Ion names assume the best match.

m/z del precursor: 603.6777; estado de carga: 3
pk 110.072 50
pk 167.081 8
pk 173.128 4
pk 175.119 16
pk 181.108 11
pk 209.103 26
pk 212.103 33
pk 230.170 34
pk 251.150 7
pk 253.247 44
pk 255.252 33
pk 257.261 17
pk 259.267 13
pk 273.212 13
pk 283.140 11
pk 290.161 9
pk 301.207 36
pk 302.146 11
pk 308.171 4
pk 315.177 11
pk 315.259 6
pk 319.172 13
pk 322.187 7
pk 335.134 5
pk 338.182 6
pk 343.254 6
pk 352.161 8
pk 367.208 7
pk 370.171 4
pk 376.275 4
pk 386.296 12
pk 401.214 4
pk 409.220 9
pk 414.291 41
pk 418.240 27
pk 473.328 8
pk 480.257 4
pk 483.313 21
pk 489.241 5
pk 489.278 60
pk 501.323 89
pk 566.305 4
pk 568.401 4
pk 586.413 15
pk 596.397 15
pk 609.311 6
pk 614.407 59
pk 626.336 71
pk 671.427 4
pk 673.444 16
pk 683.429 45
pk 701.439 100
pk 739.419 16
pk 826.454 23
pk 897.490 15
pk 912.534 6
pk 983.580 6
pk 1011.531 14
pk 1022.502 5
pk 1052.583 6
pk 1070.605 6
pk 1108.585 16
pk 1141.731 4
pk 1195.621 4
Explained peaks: b5 701.439, b3 501.323, y6 626.336, y5 489.278, b4 614.407, imm. H 110.072, b5-H2O 683.429, b2 414.291, b1 301.207, intact tag 230.170, internal PN 212.103, y4 418.240, internal HA 209.103, y8 826.454, b3-H2O 483.313, y1 175.119, y7 739.419, y11 1108.585, a5 673.444, b4-H2O 596.397, a4 586.413, y9 897.490, y10 1011.531, a1 273.212, y3 319.172, a2 386.296, y3-NH3 302.146, internal HA-CO 181.108, internal PNA 283.140, internal ASLH 409.220, a3 473.328, internal LH 251.150, internal LHA 322.187, b8 983.580, internal SLH 338.182, b7 912.534, b9-H2O 1052.583, y6-NH3 609.311, b9 1070.605, y12 1195.621, internal SPNA 370.171, internal HAV 308.171, y4-NH3 401.214
Match: (tmt)-AISLSPNASLHAVGSR
Confidence: 99%
Next best: none
Modifications: a TMT 6/10/11-plex tag on the N-terminus; Elemental formula: C75[13C]4H134N23[15N]O24; Monoisotopic mass: 1808.0107 Da; Mass error: +0.3 ppm; Matched intensity: 83%; Cleavages seen: 14 of 15; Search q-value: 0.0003; Protein match: Gfo/Idh/MocA-like oxidoreductase N-terminal domain-containing protein (KIW84_012615, A0A9D5GWY1); Precursor neutral mass: 1808.011 Da; Order taken from the database: G14-S15

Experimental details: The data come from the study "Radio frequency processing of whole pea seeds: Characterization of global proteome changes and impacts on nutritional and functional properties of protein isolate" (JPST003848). The analysed material came from Lathyrus oleraceus subsp. oleraceus. Sample conditions: material: seed protein isolate. The proteins were cleaved with trypsin. Instrument of acquisition: Q Exactive.